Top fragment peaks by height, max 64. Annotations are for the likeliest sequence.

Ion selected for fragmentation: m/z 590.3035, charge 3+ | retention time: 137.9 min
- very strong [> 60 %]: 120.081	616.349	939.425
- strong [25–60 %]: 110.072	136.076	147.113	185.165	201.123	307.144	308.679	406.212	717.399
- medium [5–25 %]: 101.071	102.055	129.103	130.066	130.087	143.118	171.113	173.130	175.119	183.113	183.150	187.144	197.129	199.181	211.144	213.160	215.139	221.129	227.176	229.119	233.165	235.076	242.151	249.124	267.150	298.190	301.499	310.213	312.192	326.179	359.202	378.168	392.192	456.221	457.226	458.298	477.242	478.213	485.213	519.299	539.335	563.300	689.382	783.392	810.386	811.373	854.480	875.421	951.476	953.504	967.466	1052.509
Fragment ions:
* 102.055 = imm E
* 110.072 = imm H
* 129.103 = y1-18
* 130.087 = y1-17
* 147.113 = y1
* 235.076 = b2
* 307.144 = y2
* 308.679 = y5^2+
* 310.213 = internal-PLV
* 312.192 = internal-ITP
* 359.202 = y6^2+
* 406.212 = y3
* 519.299 = y4
* 616.349 = y5
* 717.399 = y6
* 810.386 = b7
* 939.425 = b8
* 1052.509 = b9
Candidates:
1. SM(+15.99)LHPLDEITPLVC(+57.02)K	99%
Mods: oxidation on M2 and carbamidomethylation on C14
Error: -0.7 ppm
Bond coverage: 9 of 14
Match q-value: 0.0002
Observed mass: 1767.889 Da
Cleavage: one end was not made by the enzyme

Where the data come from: The sample: organism: Gallus gallus; fraction: high-pH fraction 7. The digestion used trypsin. Mass spectrometer Q Exactive, fragmentation HCD.